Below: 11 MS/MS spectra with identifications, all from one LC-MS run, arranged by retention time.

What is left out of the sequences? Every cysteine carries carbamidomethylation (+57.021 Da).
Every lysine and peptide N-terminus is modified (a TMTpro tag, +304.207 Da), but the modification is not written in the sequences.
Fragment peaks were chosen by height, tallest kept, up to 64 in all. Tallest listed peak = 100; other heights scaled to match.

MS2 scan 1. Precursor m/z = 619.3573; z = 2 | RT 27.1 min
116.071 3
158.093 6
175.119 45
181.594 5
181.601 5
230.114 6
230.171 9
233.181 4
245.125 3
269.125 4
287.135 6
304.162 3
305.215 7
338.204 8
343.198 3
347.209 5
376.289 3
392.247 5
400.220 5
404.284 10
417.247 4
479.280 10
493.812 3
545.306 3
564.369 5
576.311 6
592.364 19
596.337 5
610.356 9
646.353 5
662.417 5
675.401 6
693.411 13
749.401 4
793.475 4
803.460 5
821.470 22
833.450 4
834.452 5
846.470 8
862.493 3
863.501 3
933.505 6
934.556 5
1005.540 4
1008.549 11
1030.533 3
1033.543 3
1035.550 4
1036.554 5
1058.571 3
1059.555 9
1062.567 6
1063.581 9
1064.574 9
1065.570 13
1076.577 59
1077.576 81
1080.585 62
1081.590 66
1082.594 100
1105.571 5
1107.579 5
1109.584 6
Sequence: SSITQIER
Confidence in the match: 0.99
Fragment assignments: y1-17 158.093, y1 175.119, y2-17 287.135, y2 304.162, tag ion 305.215, internal ITQ 343.198, b1 392.247, y3-17 400.220, y3 417.247, b2 479.280, y4 545.306, a3 564.369, b3 592.364, parent-18^2+ 610.356, y5 646.353, b4-18 675.401, b4 693.411, a5 793.475, b5-18 803.460, b5 821.470, y7 846.470, b6 934.556

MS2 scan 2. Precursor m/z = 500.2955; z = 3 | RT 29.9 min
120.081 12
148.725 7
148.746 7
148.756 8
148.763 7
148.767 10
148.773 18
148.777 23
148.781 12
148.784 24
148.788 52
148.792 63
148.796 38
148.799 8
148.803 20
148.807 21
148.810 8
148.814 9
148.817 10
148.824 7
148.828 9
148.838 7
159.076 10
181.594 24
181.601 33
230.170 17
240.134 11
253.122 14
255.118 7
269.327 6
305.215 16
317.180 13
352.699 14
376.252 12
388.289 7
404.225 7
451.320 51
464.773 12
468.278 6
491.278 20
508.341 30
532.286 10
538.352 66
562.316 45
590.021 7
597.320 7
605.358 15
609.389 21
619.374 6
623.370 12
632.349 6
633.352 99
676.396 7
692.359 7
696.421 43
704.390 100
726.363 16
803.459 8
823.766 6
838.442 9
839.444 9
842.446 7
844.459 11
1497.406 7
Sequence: ADAAAVSASK
Confidence in the match: 0.99
Fragment assignments: tag ion 305.215, b1 376.252, y1 451.320, b2 491.278, y2 538.352, b3 562.316, a4 605.358, y3 609.389, b4 633.352, a5 676.396, y4 696.421, b5 704.390, b6 803.459

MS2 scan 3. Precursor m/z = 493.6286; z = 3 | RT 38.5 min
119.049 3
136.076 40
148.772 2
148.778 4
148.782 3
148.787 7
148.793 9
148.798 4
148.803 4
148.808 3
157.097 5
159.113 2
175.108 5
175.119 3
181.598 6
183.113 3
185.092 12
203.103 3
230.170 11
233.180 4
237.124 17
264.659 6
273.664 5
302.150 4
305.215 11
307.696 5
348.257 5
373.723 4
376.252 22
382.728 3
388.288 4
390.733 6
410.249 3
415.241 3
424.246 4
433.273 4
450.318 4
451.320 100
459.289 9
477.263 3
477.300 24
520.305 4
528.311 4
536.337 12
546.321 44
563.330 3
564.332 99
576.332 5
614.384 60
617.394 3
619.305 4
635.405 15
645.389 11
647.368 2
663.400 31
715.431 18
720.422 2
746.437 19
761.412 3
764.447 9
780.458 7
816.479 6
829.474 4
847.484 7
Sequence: ATSVTTYK
Confidence in the match: 0.99
Fragment assignments: immonium Y 136.076, internal TT-28 175.108, internal TT-18 185.092, internal TT 203.103, tag ion 305.215, y2^2+ 307.696, a1 348.257, b1 376.252, y1 451.320, b2-18 459.289, b2 477.300, a3 536.337, b3-18 546.321, b3 564.332, y2 614.384, a4 635.405, b4-18 645.389, b4 663.400, y3 715.431, b5-18 746.437, b5 764.447, y4 816.479, b6-18 847.484

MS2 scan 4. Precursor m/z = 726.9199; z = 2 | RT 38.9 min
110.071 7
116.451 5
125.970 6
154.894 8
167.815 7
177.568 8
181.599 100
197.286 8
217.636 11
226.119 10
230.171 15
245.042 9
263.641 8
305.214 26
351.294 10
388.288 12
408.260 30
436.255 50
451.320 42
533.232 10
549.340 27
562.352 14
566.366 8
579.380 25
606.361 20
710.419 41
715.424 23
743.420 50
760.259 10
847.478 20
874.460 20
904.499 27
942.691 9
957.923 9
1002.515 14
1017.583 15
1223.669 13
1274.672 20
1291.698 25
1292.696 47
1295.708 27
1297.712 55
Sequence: MIGHMQK
Confidence in the match: 0.99
Fragment assignments: immonium H 110.071, tag ion 305.214, a1 408.260, b1 436.255, y1 451.320, b2 549.340, y2-17 562.352, y2 579.380, b3 606.361, y3 710.419, a4 715.424, b4 743.420, y4 847.478, b5 874.460, y5 904.499, b6 1002.515, y6 1017.583

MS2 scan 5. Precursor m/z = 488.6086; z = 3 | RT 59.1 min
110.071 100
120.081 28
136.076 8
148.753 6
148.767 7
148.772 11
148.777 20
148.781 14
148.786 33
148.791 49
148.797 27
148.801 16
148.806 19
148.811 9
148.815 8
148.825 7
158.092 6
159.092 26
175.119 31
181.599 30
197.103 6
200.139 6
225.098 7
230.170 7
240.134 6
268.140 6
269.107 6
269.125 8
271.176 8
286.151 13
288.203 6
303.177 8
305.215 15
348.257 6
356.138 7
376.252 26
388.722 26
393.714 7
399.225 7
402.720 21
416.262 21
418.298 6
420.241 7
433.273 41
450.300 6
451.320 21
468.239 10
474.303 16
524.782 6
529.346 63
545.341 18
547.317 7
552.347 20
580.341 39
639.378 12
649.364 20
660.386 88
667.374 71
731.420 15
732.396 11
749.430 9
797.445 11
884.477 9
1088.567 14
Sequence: AGFSHMLIQR
Confidence in the match: 0.99
Fragment assignments: immonium H 110.071, immonium F 120.081, y1-17 158.092, y1 175.119, internal SH-28 197.103, internal SH 225.098, internal HM 269.107, y2-17 286.151, y2 303.177, tag ion 305.215, a1 348.257, internal SHM 356.138, b1 376.252, b5-18^2+ 393.714, y6^2+ 399.225, b5^2+ 402.720, y3 416.262, b2 433.273, b6^2+ 468.239, b7^2+ 524.782, y4 529.346, a3 552.347, b3 580.341, a4 639.378, b4-18 649.364, y5 660.386, b4 667.374, y6 797.445, y7 884.477, y9 1088.567

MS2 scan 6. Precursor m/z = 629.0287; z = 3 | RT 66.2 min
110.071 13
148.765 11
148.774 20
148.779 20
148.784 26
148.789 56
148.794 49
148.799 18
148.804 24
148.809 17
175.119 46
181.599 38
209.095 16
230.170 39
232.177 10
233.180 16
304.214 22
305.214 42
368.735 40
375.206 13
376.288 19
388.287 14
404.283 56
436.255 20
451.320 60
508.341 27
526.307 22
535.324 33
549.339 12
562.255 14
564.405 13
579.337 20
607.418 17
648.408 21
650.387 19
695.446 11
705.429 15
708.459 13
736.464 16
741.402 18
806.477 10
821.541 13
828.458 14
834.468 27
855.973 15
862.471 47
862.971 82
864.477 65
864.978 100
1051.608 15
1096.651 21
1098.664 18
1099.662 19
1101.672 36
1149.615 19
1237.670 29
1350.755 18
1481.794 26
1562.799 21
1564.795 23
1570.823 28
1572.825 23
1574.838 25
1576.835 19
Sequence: VMIGESIDEKR
Confidence in the match: 0.99
Fragment assignments: y1 175.119, y2^2+ 304.214, tag ion 305.214, y3^2+ 368.735, a1 376.288, b1 404.283, y6^2+ 526.307, b2 535.324, y2 607.418, b3 648.408, b4 705.429, y3 736.464, y10^2+ 741.402, a5 806.477, b5 834.468, y6 1051.608, b8 1149.615, y8 1237.670, y9 1350.755, y10 1481.794

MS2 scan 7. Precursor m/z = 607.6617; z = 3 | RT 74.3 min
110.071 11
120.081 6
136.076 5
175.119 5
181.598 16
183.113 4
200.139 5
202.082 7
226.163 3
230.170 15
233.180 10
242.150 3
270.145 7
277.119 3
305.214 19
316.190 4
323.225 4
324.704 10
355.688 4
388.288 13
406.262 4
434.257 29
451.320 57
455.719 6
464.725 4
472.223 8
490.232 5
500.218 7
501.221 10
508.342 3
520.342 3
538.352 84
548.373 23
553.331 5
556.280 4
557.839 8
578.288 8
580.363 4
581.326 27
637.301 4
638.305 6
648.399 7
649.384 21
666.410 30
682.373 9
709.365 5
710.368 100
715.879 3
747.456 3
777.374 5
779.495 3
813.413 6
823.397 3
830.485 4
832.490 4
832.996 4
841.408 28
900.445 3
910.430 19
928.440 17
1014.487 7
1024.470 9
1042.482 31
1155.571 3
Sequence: EFEMSNLQSK
Confidence in the match: 0.99
Fragment assignments: immonium F 120.081, internal SN 202.082, y1^2+ 226.163, internal LQ 242.150, internal FE 277.119, tag ion 305.214, y3-18^2+ 324.704, a1 406.262, b1 434.257, y1 451.320, y2-18 520.342, y2 538.352, a2 553.331, b2 581.326, y3-18 648.399, y3-17 649.384, y3 666.410, a3 682.373, b3 710.368, y4 779.495, a4 813.413, b4-18 823.397, b4 841.408, a5 900.445, b5-18 910.430, b5 928.440, a6 1014.487, b6-18 1024.470, b6 1042.482, b7 1155.571

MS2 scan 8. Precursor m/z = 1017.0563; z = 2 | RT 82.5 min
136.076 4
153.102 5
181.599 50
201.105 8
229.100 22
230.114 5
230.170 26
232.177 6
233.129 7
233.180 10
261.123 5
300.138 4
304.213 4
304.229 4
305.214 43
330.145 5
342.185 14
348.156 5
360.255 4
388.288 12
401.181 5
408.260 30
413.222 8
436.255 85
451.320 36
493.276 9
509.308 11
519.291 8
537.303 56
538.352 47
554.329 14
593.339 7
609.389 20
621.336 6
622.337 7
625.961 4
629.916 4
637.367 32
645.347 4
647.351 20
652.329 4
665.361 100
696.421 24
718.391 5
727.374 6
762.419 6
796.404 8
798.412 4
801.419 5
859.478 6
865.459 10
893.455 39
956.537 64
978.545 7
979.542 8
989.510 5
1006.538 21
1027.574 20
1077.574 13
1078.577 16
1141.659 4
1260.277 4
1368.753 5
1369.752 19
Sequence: MTQPMIAPYSASK
Confidence in the match: 0.99
Fragment assignments: immonium Y 136.076, internal PM-28 201.105, internal PM 229.100, internal TQ 230.114, internal PY-28 233.129, internal PY 261.123, tag ion 305.214, internal PYS-18 330.145, internal PMI 342.185, internal PYS 348.156, a1 408.260, internal PMIA 413.222, b1 436.255, y1 451.320, a2 509.308, b2-18 519.291, b2 537.303, y2 538.352, y3 609.389, a3 637.367, b3-18 647.351, b3 665.361, y4 696.421, b4 762.419, y5 859.478, a5 865.459, b5 893.455, y6 956.537, a6 978.545, a6 13C 979.542, b6-17 989.510, b6 1006.538, y7 1027.574, b7 1077.574, b7 13C 1078.577, y10 1368.753

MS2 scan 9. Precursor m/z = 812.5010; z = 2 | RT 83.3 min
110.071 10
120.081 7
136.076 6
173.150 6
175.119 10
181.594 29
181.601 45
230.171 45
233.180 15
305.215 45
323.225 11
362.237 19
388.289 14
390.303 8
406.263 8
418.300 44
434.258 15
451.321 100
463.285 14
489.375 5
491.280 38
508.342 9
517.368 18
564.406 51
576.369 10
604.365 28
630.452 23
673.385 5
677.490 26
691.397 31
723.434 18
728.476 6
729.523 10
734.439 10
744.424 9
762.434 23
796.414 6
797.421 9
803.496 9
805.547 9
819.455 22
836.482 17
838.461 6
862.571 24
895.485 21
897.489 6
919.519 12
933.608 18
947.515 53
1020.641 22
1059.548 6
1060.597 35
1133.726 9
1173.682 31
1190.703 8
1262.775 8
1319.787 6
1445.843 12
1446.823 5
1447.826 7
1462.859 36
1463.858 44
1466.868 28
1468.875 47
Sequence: GELSAGQLLK
Confidence in the match: 0.99
Fragment assignments: tag ion 305.215, b1 362.237, y1 451.321, a2 463.285, b2 491.280, y2 564.406, a3 576.369, b3 604.365, b4-18 673.385, y3 677.490, b4 691.397, a5 734.439, b5-18 744.424, b5 762.434, parent-18^2+ 803.496, y4 805.547, b6 819.455, y5 862.571, a7 919.519, y6 933.608, b7 947.515, y7 1020.641, b8 1060.597, y8 1133.726, b9 1173.682, y9 1262.775

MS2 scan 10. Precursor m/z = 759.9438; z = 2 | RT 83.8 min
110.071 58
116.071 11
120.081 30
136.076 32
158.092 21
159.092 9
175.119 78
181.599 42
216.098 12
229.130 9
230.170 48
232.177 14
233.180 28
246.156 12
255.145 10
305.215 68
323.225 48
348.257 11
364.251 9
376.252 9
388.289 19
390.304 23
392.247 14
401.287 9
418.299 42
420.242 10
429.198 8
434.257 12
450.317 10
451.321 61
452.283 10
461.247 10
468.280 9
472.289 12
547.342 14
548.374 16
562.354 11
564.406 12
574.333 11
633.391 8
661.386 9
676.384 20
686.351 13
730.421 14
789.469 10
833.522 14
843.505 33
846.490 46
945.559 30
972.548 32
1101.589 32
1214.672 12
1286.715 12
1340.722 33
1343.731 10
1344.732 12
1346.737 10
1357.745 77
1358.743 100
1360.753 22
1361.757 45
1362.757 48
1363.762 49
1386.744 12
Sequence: IEELGVISQAR
Confidence in the match: 0.99
Fragment assignments: y1-17 158.092, y1 175.119, y2-17 229.130, y2 246.156, tag ion 305.215, a1 390.304, b1 418.299, internal EELG 429.198, y4 461.247, b2 547.342, y5 574.333, b3 676.384, y7 730.421, b4 789.469, y8 843.505, b5 846.490, b6 945.559, y9 972.548, y10 1101.589

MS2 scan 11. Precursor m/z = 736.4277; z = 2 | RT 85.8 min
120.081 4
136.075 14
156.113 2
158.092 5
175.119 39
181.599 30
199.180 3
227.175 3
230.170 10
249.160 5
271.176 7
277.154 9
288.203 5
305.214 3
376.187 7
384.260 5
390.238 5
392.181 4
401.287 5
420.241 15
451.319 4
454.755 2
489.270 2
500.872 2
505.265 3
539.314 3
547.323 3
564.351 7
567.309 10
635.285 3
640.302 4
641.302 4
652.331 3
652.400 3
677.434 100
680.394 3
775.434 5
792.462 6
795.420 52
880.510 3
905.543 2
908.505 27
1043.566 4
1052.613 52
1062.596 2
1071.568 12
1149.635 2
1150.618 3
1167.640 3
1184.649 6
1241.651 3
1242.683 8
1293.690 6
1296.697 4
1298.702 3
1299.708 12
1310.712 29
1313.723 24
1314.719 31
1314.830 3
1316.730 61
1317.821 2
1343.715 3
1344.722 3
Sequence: DFIDIYLLR
Confidence in the match: 0.99
Fragment assignments: immonium F 120.081, immonium Y 136.075, y1-17 158.092, y1 175.119, internal LL-28 199.180, internal LL 227.175, internal IY-28 249.160, y2-17 271.176, internal IY 277.154, y2 288.203, tag ion 305.214, internal FID 376.187, y3-17 384.260, internal IYL 390.238, internal DIY 392.181, y3 401.287, b1 420.241, internal FIDI 489.270, internal IDIY 505.265, a2 539.314, y4-17 547.323, y4 564.351, b2 567.309, a3 652.400, y5 677.434, b3 680.394, y6-17 775.434, y6 792.462, b4 795.420, a5 880.510, y7 905.543, b5 908.505, a6 1043.566, y8 1052.613, b6 1071.568, b7 1184.649

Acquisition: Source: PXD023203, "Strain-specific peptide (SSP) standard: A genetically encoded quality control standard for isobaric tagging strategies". The specimen is from Mus musculus. Mouse liver proteins digested with trypsin, peptides labelled with TMTpro 16-plex, pooled 1:1 across channels, C18 SPE; Orbitrap Eclipse LC-MS with hrMS2, SPS-MS3 or RTS-MS3 acquisition, with or without FAIMS. The sample: material: liver; mixed channels: liver from 8 mouse strains (129S1/SvImJ, A/J, C57BL/6J, CAST/EiJ, NOD/ShiLtJ, NZO/HlLtJ, PWK/PhJ, WSB/EiJ). Digestion was done with trypsin. For these measurements the instrument was Orbitrap Eclipse and fragmentation was done by HCD.